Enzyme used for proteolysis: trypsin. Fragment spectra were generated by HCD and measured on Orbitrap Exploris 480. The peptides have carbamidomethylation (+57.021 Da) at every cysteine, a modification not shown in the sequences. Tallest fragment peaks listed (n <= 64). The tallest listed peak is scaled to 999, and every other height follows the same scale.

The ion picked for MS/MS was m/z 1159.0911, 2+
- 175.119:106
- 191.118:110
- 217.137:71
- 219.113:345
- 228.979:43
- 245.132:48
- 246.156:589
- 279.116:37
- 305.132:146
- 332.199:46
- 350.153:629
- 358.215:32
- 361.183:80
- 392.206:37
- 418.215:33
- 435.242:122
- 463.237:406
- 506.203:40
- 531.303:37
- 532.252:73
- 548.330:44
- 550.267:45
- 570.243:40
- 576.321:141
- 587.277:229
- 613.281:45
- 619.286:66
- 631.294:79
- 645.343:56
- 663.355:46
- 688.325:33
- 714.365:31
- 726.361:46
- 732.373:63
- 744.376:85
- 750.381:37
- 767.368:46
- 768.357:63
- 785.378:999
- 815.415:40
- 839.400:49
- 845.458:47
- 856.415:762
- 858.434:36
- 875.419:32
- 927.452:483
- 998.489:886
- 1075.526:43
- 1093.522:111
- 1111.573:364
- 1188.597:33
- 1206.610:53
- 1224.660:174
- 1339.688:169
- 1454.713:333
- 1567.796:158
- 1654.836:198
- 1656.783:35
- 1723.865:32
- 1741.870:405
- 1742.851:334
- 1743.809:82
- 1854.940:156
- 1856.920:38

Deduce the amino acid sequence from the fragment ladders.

The precursor ion (m/z 1159.0911, charge 2+) has a neutral mass of 2316.168 Da.

Starting from water plus a proton (19.018), the y series reads from the C-terminus:
y1 175.119: +156.101 = R
y2 246.156: +71.037 = A
y3 361.183: +115.027 = D
y5 587.277: +226.094 = a gap, perhaps E + P
y6 688.325: +101.048 = T
y7 785.378: +97.053 = P
y8 856.415: +71.037 = A
y9 927.452: +71.037 = A
y10 998.489: +71.037 = A
y11 1111.573: +113.084 = L/I
y12 1224.660: +113.087 = L/I
y13 1339.688: +115.028 = D
y14 1454.713: +115.025 = D
y15 1567.796: +113.083 = L/I
y16 1654.836: +87.040 = S
y17 1741.870: +87.034 = S
y18 1854.940: +113.070 = L/I
Step from the final y ion to the whole peptide (MH+): 462.23 = a gap, left open

b-ion ladder, read starting at the N-terminus, from a single proton (1.007):
b2 219.113: +218.106 = a gap, perhaps A + F
b3 350.153: +131.040 = M
b4 463.237: +113.084 = L/I
b5 576.321: +113.084 = L/I
b6 663.355: +87.034 = S
b7 750.381: +87.026 = S
b? 1093.522: +343.141 = a gap, left open
b? 1206.610: +113.088 = L/I

Reading, N- to C-terminus: [218.106 Da]MLLSSLDDLLAAAPT[226.094 Da]DAR (unresolved stretches are given as masses). Leu and Ile weigh the same, so both are written L.

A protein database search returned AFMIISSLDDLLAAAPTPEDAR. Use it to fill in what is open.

218.106: AF, 218.106 by calculation
226.094: PE, 226.095 by calculation
Its calculated mass is 2316.167 Da, and the precursor gives 2316.168.

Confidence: secure
Explained peaks:
785.378  y7
998.489  y10
856.415  y8
350.153  b3
246.156  y2
927.452  y9
463.237  b4
1741.870  y17
1111.573  y11
219.113  b2
1454.713  y14
587.277  y5
1654.836  y16
1224.660  y12
1339.688  y13
1567.796  y15
1854.940  y18
576.321  b5
435.242  a4
1093.522  b10
191.118  a2
175.119  y1
361.183  y3
217.137  MI-CO internal
768.357  y7-NH3
732.373  b7-H2O
645.343  b6-H2O
1206.610  b11
245.132  MI internal
845.458  b8-H2O
767.368  y7-H2O
663.355  b6
548.330  a5
750.381  b7
279.116  FM internal
688.325  y6
1188.597  b11-H2O
358.215  MII internal